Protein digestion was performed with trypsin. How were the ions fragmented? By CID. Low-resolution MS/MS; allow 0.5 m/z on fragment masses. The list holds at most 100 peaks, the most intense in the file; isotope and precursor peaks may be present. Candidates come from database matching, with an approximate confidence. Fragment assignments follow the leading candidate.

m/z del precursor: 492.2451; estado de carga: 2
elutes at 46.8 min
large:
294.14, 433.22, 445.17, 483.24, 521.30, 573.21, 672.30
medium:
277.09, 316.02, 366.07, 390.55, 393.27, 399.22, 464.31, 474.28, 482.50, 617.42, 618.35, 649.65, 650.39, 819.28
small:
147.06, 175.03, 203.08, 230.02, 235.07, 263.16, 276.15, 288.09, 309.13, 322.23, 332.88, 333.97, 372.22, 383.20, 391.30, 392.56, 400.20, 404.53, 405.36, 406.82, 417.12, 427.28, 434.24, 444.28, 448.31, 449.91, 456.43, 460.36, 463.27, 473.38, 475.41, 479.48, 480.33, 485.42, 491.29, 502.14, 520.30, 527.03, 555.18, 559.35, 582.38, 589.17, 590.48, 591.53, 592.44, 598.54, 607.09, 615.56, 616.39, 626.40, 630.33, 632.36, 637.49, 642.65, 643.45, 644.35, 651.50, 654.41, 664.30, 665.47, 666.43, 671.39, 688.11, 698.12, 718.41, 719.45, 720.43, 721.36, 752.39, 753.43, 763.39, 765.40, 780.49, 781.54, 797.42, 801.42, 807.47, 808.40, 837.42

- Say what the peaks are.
  147.06 -> y1 +K, 294.14 -> y2 +F, 393.27 -> y3 +V, 464.31 -> y4 +A, 521.30 -> y5 +G, 650.39 -> y6 +E, 797.42 -> y7 +F, 399.22 -> y7(2+), 463.27 -> b4, 520.30 -> b5 +G, 276.15 -> y2-H2O, 277.09 -> y2-NH3, 632.36 -> y6-H2O, 316.02 -> b3-H2O, 445.17 -> b4-H2O, 502.14 -> b5-H2O, 573.21 -> b6-H2O, 672.30 -> b7-H2O, 483.24 -> parent-H2O(2+), 651.50 -> y6 iso1

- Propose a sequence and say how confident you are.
  EGFEGAVFK (99%)

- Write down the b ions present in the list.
  b4 and b5.

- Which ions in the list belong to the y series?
  y1, y2, y3, y4, y5, y6 and y7.

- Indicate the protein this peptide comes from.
  SseB protein N-terminal domain-containing protein (SAMN02745229_03530, A0A1M6DHJ7, Butyrivibrio fibrisolvens), residues 341 to 349.

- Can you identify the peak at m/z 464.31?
  m/z 464.31 is due to y4, that is, the last 4 residues (AVFK), charge 1+.